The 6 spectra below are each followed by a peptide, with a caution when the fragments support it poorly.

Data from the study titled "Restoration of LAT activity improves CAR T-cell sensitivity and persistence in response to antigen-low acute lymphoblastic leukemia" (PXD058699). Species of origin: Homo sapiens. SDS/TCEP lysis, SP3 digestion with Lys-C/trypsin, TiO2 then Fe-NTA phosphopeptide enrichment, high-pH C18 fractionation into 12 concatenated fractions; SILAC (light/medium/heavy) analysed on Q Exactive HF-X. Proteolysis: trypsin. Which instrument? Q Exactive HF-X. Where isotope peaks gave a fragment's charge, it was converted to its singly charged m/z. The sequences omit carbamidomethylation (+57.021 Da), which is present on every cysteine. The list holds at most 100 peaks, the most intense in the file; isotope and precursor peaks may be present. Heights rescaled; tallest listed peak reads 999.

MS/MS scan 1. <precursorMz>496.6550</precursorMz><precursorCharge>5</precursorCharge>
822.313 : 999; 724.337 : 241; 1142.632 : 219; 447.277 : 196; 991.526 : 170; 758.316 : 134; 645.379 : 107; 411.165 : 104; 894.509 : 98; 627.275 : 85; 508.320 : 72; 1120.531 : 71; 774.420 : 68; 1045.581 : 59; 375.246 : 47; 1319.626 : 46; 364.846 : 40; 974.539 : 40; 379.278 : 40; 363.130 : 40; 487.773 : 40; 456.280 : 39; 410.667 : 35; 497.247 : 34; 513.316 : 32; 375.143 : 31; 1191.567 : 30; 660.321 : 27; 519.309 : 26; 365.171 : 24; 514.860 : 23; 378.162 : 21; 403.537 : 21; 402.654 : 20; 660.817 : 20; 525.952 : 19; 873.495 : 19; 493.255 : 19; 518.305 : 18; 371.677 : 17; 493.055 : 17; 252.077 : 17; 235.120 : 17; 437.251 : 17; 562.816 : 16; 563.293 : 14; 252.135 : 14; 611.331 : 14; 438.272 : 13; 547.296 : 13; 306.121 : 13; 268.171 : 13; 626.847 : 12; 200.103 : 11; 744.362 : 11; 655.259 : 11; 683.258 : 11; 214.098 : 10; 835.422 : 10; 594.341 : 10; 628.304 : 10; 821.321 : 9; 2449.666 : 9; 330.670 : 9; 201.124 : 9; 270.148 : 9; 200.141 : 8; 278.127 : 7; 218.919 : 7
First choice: EGHS(+79.97)PLK(+4.03)APHAQPATVEHEVVR(+6.02)
Chance of being right: 0.90
Also possible: none close
Modified residues: phosphorylation on S4, a SILAC label on K7 and a heavy SILAC label on R22 | Calculated mass: 2478.2414 Da | Backbone bonds with an ion: 9 of 21 | Protein's organism: Homo sapiens
Explained peaks: 379.278 (y3), 508.320 (y4), 645.379 (y5), 774.420 (y6), 873.495 (y7), 437.251 (y7^2), 974.539 (y8), 487.773 (y8^2), 1045.581 (y9), 1142.632 (y10), 525.952 (y14^3), 562.816 (y10-H2O^2), 626.847 (y11-H2O^2), 306.121 (b3-H2O), 683.258 (b6-H2O), 1120.531 (b10-H2O), 1191.567 (b11-H2O), 1319.626 (b12-H2O), 660.321 (b12-H2O^2), 744.362 (b14-H2O^2), 493.055 (precursor-H2O^5), 493.255 (precursor-NH3^5), 252.135 (internal PAT-H2O), 270.148 (internal PAT), 660.817 (b12-H2O^2+i)

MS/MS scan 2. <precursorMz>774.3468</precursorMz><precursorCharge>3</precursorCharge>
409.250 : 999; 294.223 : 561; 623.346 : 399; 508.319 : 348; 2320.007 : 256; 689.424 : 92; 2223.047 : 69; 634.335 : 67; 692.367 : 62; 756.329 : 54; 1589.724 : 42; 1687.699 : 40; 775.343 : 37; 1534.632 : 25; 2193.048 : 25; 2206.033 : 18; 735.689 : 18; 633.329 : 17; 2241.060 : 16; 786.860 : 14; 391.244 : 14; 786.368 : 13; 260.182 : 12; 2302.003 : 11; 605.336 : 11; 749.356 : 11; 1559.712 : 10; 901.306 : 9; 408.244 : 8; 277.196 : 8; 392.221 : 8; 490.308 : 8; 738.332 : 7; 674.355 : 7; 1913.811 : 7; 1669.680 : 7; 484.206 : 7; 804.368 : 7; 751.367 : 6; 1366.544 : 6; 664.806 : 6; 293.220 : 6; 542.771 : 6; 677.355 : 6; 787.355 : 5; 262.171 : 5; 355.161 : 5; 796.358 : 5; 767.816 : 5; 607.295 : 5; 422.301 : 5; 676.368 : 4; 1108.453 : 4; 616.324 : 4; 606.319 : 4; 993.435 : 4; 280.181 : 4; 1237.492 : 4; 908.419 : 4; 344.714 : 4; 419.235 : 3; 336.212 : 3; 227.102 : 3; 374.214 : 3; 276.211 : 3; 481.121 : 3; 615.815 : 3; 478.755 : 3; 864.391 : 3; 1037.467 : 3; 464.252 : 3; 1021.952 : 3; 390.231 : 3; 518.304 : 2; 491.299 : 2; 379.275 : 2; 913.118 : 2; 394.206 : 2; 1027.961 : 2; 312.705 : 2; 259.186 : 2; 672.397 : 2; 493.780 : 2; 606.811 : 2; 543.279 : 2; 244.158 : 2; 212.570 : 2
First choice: R(+6.02)PR(+6.02)PST(+79.97)PAEEDEDDPEQEK(+4.03)
Chance of being right: 0.35
Also possible: R(+6.02)PR(+6.02)PS(+79.97)TPAEEDEDDPEQEK(+4.03) [0.20]; something else [0.45]
Explained peaks (best match): 280.181 (y2), 634.335 (y5), 749.356 (y6), 864.391 (y7), 993.435 (y8), 1108.453 (y9), 1237.492 (y10), 1366.544 (y11), 1534.632 (y13), 767.816 (y13^2), 260.182 (b2), 422.301 (b3), 394.206 (b6^2), 542.771 (b9^2), 607.295 (b10^2), 664.806 (b11^2), 1687.699 (b14), 1913.811 (b16), 262.171 (y2-H2O), 390.231 (y3-H2O), 616.324 (y5-H2O), 689.424 (b6-H3PO4), 493.780 (b9-H3PO4^2), 615.815 (b11-H3PO4^2), 1589.724 (b14-H3PO4), 1669.680 (b14-H2O), 908.419 (b16-H3PO4^2)

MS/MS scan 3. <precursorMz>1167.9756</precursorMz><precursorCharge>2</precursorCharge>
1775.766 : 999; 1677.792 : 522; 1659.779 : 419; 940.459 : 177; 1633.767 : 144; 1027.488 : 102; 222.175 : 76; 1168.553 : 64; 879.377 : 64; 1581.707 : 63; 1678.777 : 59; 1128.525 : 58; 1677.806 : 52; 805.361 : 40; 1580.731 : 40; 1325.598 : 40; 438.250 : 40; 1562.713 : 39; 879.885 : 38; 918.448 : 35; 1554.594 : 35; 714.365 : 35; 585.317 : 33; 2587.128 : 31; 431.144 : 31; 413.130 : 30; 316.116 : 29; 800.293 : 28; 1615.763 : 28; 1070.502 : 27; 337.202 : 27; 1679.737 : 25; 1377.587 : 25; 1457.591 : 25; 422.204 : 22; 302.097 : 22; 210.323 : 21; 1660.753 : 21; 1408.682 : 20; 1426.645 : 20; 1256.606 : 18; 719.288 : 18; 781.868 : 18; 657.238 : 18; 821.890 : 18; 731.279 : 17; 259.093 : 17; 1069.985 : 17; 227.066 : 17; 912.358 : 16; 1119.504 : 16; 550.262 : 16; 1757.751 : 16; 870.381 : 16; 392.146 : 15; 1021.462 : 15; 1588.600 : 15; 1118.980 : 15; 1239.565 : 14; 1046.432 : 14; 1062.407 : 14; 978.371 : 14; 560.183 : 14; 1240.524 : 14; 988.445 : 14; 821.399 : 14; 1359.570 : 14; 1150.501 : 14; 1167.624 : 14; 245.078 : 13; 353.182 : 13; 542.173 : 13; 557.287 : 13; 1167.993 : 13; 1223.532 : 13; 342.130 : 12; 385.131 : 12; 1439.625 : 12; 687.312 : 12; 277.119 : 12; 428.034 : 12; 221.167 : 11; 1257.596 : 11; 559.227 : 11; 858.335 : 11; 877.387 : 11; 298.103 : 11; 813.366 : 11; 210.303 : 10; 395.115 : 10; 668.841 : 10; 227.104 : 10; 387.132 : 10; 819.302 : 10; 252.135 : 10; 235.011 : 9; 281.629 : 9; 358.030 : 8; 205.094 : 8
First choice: EDGEEPPGTS(+79.97)QTSPEEFTDAK(+4.03)
Chance of being right: 0.95
Also possible: none close
Modified residues: phosphorylation on S10 and a SILAC label on K21 | Calculated mass: 2333.9362 Da | Backbone bonds with an ion: 15 of 20 | Protein's organism: Homo sapiens
Explained peaks: 222.175 (y2), 337.202 (y3), 438.250 (y4), 585.317 (y5), 714.365 (y6), 940.459 (y8), 1027.488 (y9), 1128.525 (y10), 1256.606 (y11), 1775.766 (y16), 245.078 (b2), 302.097 (b3), 431.144 (b4), 560.183 (b5), 657.238 (b6), 912.358 (b9), 1239.565 (y11-NH3), 1325.598 (y12-H3PO4), 1426.645 (y13-H3PO4), 1580.731 (y15-H3PO4), 1677.792 (y16-H3PO4), 1757.751 (y16-H2O), 879.377 (y16-H2O^2), 227.066 (b2-H2O), 413.130 (b4-H2O), 542.173 (b5-H2O), 1118.980 (precursor-H3PO4^2), 227.104 (internal EP), 252.135 (internal PPG), 259.093 (internal EE), 277.119 (internal EF), 298.103 (internal GEE-H2O), 316.116 (internal GEE), 353.182 (internal PPGT), 719.288 (internal PEEFTD), 879.885 (y16-H2O^2+i)

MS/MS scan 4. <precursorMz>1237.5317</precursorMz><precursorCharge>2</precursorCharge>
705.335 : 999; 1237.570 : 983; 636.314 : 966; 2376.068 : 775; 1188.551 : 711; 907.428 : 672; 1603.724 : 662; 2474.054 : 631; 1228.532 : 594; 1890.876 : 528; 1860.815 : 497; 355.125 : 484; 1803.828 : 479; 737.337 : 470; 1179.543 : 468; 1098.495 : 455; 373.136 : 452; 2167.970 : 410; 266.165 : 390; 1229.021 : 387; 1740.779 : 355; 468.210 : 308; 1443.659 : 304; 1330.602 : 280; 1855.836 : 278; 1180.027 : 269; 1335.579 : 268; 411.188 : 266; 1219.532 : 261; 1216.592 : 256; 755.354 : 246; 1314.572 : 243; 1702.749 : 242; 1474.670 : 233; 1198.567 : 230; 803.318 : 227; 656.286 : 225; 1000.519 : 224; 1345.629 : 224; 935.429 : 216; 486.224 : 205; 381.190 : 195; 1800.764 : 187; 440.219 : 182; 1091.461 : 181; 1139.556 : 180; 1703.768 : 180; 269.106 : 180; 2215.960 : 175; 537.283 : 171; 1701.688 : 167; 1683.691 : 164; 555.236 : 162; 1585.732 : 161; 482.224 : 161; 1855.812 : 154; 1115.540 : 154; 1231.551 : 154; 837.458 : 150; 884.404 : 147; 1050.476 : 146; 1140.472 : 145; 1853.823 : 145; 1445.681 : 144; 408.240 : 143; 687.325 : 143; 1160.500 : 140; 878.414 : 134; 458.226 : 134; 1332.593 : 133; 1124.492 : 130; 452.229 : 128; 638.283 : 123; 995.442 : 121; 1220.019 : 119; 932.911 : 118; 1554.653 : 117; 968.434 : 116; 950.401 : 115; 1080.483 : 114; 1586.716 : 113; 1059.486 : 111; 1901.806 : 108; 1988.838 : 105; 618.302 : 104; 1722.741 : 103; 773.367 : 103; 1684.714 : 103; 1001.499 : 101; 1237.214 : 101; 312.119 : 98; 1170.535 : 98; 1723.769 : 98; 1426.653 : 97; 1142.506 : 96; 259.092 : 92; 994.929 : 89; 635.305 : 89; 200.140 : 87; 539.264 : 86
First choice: EENLSTVEEETDYK(+4.03)S(+79.97)PSADDK(+4.03)
Chance of being right: 0.99
Also possible: none close
Modified residues: a SILAC label on K14, phosphorylation on S15 and a SILAC label on K21 | Calculated mass: 2473.0509 Da | Backbone bonds with an ion: 15 of 20 | Protein's organism: Homo sapiens
Explained peaks: 266.165 (y2), 381.190 (y3), 452.229 (y4), 539.264 (y5), 636.314 (y6), 803.318 (y7), 935.429 (y8), 1098.495 (y9), 1314.572 (y11), 1701.688 (y14), 1800.764 (y15), 1901.806 (y16), 1988.838 (y17), 994.929 (y17^2), 2215.960 (y19), 259.092 (b2), 373.136 (b3), 486.224 (b4), 773.367 (b7), 1160.500 (b10), 618.302 (y6-H2O), 705.335 (y7-H3PO4), 837.458 (y8-H3PO4), 1000.519 (y9-H3PO4), 1080.483 (y9-H2O), 1115.540 (y10-H3PO4), 1216.592 (y11-H3PO4), 1345.629 (y12-H3PO4), 1474.670 (y13-H3PO4), 1554.653 (y13-H2O), 1603.724 (y14-H3PO4), 1683.691 (y14-H2O), 1803.828 (y16-H3PO4), 1890.876 (y17-H3PO4), 1059.486 (y19-H3PO4^2), 355.125 (b3-H2O), 468.210 (b4-H2O), 555.236 (b5-H2O), 656.286 (b6-H2O), 755.354 (b7-H2O), 884.404 (b8-H2O), 1142.506 (b10-H2O), 1740.779 (b15-H3PO4), 458.226 (a4), 1188.551 (precursor-H3PO4^2), 1228.532 (precursor-H2O^2), 2474.054 (precursor)

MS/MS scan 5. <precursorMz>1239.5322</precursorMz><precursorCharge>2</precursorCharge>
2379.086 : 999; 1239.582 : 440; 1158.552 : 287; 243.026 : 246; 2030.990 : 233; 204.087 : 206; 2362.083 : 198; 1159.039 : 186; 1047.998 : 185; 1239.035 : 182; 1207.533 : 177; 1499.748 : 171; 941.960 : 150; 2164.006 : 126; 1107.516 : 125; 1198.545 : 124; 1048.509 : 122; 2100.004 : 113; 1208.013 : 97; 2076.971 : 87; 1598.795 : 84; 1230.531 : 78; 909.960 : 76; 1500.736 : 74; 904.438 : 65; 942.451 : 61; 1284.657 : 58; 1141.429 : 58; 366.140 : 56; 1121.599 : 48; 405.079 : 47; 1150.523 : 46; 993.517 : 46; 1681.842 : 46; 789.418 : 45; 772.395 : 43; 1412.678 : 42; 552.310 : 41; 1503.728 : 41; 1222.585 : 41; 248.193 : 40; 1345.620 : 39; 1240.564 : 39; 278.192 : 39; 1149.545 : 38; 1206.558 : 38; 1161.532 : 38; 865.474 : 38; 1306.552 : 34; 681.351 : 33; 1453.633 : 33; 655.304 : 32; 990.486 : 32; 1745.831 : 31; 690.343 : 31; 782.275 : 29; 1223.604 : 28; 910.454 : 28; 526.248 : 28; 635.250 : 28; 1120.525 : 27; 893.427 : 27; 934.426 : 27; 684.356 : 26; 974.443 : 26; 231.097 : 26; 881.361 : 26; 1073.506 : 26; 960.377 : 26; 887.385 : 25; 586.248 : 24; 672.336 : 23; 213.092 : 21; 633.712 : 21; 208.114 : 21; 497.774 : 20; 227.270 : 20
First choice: S(+79.97)ESPDHM(+15.99)VSQYQQALEEIER(+6.02)
Chance of being right: 0.60
Also possible: SES(+79.97)PDHM(+15.99)VSQYQQALEEIER(+6.02) [0.35]
Protein's organism: Homo sapiens
Explained peaks (best match): 552.310 (y4), 681.351 (y5), 865.474 (y7), 1121.599 (y9), 1284.657 (y10), 1499.748 (y12), 941.960 (y15^2), 1047.998 (y17^2), 1681.842 (y14-CH4SO), 909.960 (y15-CH4SO^2), 2030.990 (y17-CH4SO), 2076.971 (y17-H2O), 2164.006 (y18-H2O), 782.275 (b7-H3PO4), 1207.533 (precursor-CH4SO^2), 1230.531 (precursor-H2O^2), 910.454 (y15-CH4SO^2+i)

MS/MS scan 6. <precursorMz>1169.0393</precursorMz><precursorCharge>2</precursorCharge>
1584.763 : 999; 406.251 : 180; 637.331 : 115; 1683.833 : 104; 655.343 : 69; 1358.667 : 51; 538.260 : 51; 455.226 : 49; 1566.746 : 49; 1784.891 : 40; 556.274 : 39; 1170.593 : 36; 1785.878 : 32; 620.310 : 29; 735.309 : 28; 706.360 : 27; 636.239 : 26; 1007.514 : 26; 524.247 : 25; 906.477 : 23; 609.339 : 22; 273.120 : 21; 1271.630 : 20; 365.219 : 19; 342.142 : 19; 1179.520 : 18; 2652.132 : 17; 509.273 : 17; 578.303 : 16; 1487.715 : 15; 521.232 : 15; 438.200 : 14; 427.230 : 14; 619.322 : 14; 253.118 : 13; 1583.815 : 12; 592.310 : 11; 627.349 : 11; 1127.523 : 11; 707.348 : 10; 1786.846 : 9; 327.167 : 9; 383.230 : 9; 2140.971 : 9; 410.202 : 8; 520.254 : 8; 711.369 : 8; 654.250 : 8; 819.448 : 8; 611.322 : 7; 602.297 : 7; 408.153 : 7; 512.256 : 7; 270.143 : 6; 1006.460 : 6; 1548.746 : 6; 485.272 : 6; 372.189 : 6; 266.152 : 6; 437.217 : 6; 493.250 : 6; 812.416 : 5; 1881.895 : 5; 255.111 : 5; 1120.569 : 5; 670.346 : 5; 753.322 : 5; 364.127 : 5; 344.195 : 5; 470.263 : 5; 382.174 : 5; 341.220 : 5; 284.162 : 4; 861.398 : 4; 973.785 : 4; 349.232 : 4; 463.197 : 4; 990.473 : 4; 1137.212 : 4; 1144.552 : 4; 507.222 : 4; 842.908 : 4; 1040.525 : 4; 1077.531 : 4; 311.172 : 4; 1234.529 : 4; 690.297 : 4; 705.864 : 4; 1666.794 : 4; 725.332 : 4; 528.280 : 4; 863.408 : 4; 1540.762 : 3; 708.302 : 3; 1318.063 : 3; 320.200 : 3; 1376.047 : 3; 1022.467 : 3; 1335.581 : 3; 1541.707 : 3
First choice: SGQS(+79.97)LTVPESTYTSIQGDPQR(+6.02)
Chance of being right: 0.95
Also possible: none close
Modified residues: phosphorylation on S4 and a heavy SILAC label on R21 | Calculated mass: 2336.0629 Da | Backbone bonds with an ion: 13 of 20 | Protein's organism: Homo sapiens
Explained peaks: 406.251 (y3), 578.303 (y5), 706.360 (y6), 819.448 (y7), 906.477 (y8), 1007.514 (y9), 1271.630 (y11), 1358.667 (y12), 1487.715 (y13), 1584.763 (y14), 1683.833 (y15), 1784.891 (y16), 273.120 (b3), 654.250 (b6), 753.322 (b7), 1566.746 (y14-H2O), 1666.794 (y15-NH3), 255.111 (b3-H2O), 342.142 (b4-H3PO4), 455.226 (b5-H3PO4), 556.274 (b6-H3PO4), 636.239 (b6-H2O), 655.343 (b7-H3PO4), 735.309 (b7-H2O)